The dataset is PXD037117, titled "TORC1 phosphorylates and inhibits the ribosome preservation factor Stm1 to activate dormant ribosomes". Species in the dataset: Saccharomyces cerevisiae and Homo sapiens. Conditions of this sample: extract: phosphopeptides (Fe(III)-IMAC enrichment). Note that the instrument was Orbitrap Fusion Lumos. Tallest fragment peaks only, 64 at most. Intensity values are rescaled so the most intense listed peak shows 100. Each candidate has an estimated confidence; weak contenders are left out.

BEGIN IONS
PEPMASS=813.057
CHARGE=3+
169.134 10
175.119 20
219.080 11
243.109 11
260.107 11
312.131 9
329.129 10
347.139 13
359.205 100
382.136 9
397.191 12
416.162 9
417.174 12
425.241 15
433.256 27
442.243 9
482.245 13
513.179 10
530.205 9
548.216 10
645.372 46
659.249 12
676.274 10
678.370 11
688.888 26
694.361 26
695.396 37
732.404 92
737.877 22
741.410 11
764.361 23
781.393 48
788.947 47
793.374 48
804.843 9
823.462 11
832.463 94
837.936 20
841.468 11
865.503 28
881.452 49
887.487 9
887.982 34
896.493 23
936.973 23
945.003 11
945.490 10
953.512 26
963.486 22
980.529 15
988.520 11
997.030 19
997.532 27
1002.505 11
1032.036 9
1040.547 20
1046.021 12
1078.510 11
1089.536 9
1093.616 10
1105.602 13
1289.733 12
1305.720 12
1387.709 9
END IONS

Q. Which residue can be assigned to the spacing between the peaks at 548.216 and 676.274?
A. The gap comes to 128.058. The residue that fits is glutamine (Q), residue mass 128.059.

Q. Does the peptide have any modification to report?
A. Yes, it bears phosphorylation on T20.

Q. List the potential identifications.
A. AGMSSNQSISSPVLDAVPRT(+79.97)PSR [95%]

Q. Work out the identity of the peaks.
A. y3 = 359.21; y16-H3PO4²⁺ = 832.46; y14-H3PO4²⁺ = 732.40; y16²⁺ = 881.45; y6 = 793.37; y14²⁺ = 781.39; y15-H3PO4²⁺ = 788.95; y12-H3PO4²⁺ = 645.37; y6-H3PO4 = 695.40; y8-H3PO4 = 865.50; y8-H3PO4²⁺ = 433.26; y19-H3PO4²⁺ M+1 = 997.53; y12²⁺ = 694.36; y13-H3PO4²⁺ = 688.89; y18-H3PO4²⁺ = 953.51; y17-NH3²⁺ = 936.97; y17-H3PO4²⁺ = 896.49; y8 = 963.49; y13²⁺ = 737.88; y15²⁺ = 837.94; y1 = 175.12; y20-H3PO4²⁺ = 1040.55; y19-H3PO4²⁺ = 997.03; y9-H3PO4 = 980.53; internal-PVLD = 425.24; b4 = 347.14; y8²⁺ = 482.25; y19²⁺ = 1046.02; b7-NH3 = 659.25; y12-H3PO4 = 1289.73; y6²⁺ = 397.19; internal-SSNQ = 417.17; y9 = 1078.51; y18²⁺ = 1002.51; internal-NQ = 243.11; b3 = 260.11; internal-MS = 219.08; b6 = 548.22; y17²⁺ = 945.49; b4-H2O = 329.13; b7 = 676.27; y10-H3PO4 = 1093.62; y20²⁺ = 1089.54; y12 = 1387.71; b6-H2O = 530.21; y4-H3PO4 = 442.24; b5-H2O = 416.16

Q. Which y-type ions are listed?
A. y1, y3, y6, y8, y9, y12, y13, y14, y15, y16, y17, y18, y19 and y20.